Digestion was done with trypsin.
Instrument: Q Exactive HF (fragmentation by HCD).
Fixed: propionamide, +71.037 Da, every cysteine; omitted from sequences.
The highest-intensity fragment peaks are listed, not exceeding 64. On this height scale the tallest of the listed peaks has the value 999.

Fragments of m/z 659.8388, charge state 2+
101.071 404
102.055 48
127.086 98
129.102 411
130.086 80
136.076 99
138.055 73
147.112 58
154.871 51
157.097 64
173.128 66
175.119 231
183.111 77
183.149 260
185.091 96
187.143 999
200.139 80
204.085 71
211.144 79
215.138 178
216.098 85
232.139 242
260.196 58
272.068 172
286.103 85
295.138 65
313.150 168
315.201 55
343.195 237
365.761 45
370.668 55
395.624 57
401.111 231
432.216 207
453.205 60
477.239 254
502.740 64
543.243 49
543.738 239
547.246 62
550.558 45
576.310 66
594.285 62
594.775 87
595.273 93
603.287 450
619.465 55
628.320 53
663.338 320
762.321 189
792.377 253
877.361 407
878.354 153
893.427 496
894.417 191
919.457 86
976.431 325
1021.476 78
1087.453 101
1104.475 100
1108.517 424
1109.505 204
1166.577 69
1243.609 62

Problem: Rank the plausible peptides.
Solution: LPSQTESVTSNR, probability 90%

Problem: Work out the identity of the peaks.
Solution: y1 175.119 | y4 477.239 | y5 576.310 | y6 663.338 | y7 792.377 | y8 893.427 | y9 1021.476 | y10 1108.517 | y11^2 603.287 | b2 211.144 | y9-NH3^2 502.740 | y11-H2O^2 594.285 | y11-NH3^2 594.775 | a2 183.149 | int(PSQ-H2O) 295.138 | int(PSQ) 313.150 | imm Q 101.071 | imm E 102.055 | y11-NH3^2 isotope 595.273
Looks chimeric with: TIQVDNTDAEGR, 2+, precursor 659.81. Ions: b2 215.138 | y2 232.139 | b3 343.195 | y4 432.216 | y5 547.246 | y8 877.361 | y9 976.431